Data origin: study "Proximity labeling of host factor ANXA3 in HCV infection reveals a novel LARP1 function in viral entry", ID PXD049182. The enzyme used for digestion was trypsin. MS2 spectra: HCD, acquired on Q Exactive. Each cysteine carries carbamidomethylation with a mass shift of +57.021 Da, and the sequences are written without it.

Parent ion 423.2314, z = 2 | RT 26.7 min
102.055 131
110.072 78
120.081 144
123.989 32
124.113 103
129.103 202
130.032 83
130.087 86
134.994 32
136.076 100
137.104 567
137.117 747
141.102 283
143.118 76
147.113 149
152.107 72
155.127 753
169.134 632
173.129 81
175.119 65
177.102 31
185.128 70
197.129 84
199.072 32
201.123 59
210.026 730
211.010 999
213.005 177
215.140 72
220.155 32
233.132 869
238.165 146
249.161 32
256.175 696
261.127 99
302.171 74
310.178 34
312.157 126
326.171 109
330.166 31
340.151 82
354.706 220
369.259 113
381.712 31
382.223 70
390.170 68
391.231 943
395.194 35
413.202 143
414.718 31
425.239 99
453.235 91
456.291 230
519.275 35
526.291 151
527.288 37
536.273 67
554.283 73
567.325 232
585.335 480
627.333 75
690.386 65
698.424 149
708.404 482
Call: M[Oxidation]IESLTK[Label:13C(6)15N(2)] (0.99)
PTMs: oxidation on M1 and a heavy SILAC label on K7 | Error: +3.2 ppm | Bonds covered: 6 of 6 | Precursor neutral mass: 844.448 Da
Annotation:
102.055 131 imm(E)
110.072 78 ?
120.081 144 ?
123.989 32 ?
124.113 103 ?
129.103 202 ?
130.032 83 ?
130.087 86 ?
134.994 32 ?
136.076 100 ?
137.104 567 ?
137.117 747 y1-H2O
141.102 283 ?
143.118 76 ?
147.113 149 ?
152.107 72 ?
155.127 753 y1
169.134 632 ?
173.129 81 ?
175.119 65 ?
177.102 31 ?
185.128 70 ?
197.129 84 b2-CH4SO
199.072 32 ?
201.123 59 ?
210.026 730 ?
211.010 999 ?
213.005 177 ?
215.140 72 ?
220.155 32 ?
233.132 869 a2
238.165 146 y2-H2O
249.161 32 ?
256.175 696 y2
261.127 99 b2
302.171 74 int SLT
310.178 34 ?
312.157 126 int IES-H2O
326.171 109 b3-CH4SO
330.166 31 int IES
340.151 82 ?
354.706 220 ?
369.259 113 y3
381.712 31 ?
382.223 70 ?
390.170 68 b3
391.231 943 prec-CH4SO²⁺
395.194 35 ?
413.202 143 b4-CH4SO
414.718 31 prec-NH3²⁺
425.239 99 ?
453.235 91 ?
456.291 230 y4
519.275 35 ?
526.291 151 b5-CH4SO
527.288 37 ?
536.273 67 ?
554.283 73 ?
567.325 232 y5-H2O
585.335 480 y5
627.333 75 b6-CH4SO
690.386 65 ?
698.424 149 y6
708.404 482 ?